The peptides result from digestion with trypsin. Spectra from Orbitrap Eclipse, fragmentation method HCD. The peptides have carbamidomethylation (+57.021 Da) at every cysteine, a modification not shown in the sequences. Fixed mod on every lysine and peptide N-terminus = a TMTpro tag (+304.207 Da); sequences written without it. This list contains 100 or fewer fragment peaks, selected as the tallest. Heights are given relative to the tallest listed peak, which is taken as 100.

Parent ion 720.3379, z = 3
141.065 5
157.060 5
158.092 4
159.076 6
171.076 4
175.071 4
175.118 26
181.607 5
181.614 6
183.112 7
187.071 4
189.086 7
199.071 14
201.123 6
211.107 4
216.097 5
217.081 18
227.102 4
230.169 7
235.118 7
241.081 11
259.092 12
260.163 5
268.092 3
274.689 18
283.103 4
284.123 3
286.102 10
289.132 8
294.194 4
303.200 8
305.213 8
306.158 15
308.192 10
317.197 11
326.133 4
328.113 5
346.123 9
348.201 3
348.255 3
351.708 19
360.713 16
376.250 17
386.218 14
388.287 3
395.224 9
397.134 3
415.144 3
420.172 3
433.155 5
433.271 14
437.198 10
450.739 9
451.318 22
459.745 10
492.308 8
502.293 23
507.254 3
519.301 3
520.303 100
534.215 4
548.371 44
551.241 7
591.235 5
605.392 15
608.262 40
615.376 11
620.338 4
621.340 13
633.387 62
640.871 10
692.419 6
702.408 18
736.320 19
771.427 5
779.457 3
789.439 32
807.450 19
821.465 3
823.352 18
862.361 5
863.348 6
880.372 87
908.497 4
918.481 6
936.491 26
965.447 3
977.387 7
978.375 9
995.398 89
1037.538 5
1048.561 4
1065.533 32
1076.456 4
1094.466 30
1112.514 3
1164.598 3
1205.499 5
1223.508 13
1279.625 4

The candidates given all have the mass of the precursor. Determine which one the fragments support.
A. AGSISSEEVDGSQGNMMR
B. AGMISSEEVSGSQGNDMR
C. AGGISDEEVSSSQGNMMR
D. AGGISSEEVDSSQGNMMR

Option A. How many b and y ions does each candidate match? 20 for A, 4 for B, 9 for C and 9 for D.

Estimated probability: 99%
Explained peaks: 175.118 [y1], 306.158 [y2], 437.198 [y3], 551.241 [y4], 608.262 [y5], 736.320 [y6], 823.352 [y7], 880.372 [y8], 995.398 [y9], 1094.466 [y10], 1223.508 [y11], 376.250 [b1], 433.271 [b2], 520.303 [b3], 633.387 [b4], 807.450 [b6], 936.491 [b7], 1065.533 [b8], 1164.598 [b9], 1279.625 [b10], 158.092 [y1-NH3], 289.132 [y2-NH3], 420.172 [y3-NH3], 534.215 [y4-NH3], 591.235 [y5-NH3], 862.361 [y8-H2O], 863.348 [y8-NH3], 977.387 [y9-H2O], 978.375 [y9-NH3], 1076.456 [y10-H2O], 1205.499 [y11-H2O], 502.293 [b3-H2O], 615.376 [b4-H2O], 702.408 [b5-H2O], 789.439 [b6-H2O], 918.481 [b7-H2O], 348.255 [a1], 492.308 [a3], 605.392 [a4], 779.457 [a6], 908.497 [a7], 1037.538 [a8], 157.060 [internal-SS-H2O], 175.071 [internal-SS], 183.112 [internal-SI-H2O], 189.086 [internal-SE-CO], 199.071 [internal-SE-H2O], 201.123 [internal-SI], 216.097 [internal-SQ], 217.081 [internal-SE], 241.081 [internal-EE-H2O], 259.092 [internal-EE], 328.113 [internal-SEE-H2O], 346.123 [internal-SEE], 433.155 [internal-SSEE], 305.213 [whole tag]